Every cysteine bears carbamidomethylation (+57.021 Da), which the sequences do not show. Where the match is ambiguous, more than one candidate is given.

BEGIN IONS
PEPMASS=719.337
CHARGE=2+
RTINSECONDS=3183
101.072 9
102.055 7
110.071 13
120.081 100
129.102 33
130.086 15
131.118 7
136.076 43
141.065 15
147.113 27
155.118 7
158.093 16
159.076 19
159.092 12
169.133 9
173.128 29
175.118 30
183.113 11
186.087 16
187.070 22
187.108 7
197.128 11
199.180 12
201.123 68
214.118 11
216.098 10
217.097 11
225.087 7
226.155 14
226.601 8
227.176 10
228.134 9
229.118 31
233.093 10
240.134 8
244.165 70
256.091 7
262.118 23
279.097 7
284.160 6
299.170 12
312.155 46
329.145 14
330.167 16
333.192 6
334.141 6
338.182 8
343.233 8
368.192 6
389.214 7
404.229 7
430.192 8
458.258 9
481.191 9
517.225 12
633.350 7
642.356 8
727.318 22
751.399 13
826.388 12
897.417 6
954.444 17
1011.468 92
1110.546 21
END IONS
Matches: {"GEFNMSTNVDVPK": "almost certain, 99%"}
Theoretical neutral mass: 1436.6606 Da | Share of listed intensity explained: 34% | Backbone bonds with an ion: 6 of 12 | Observed mass: 1436.659 Da | Order taken from the database: G1-E2, N4-V9
What each peak is: 120.081 is immonium F, 244.165 is y(2), 312.155 is DVP internal, 129.102 is y(1)-H2O, 147.113 is y(1), 187.070 is b(2), 159.076 is a(2), 130.086 is y(1)-NH3, 226.155 is y(2)-H2O, 329.145 is NVD internal, 458.258 is y(4), 430.192 is TNVD internal, 343.233 is y(3), 102.055 is immonium E, 334.141 is b(3)

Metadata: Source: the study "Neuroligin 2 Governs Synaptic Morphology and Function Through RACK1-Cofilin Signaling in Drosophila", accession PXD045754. The origin of the sample is Drosophila melanogaster. Experimental condition: extract: affinity pull-down. Cleavage enzyme: trypsin. Instrument: Q Exactive, HCD.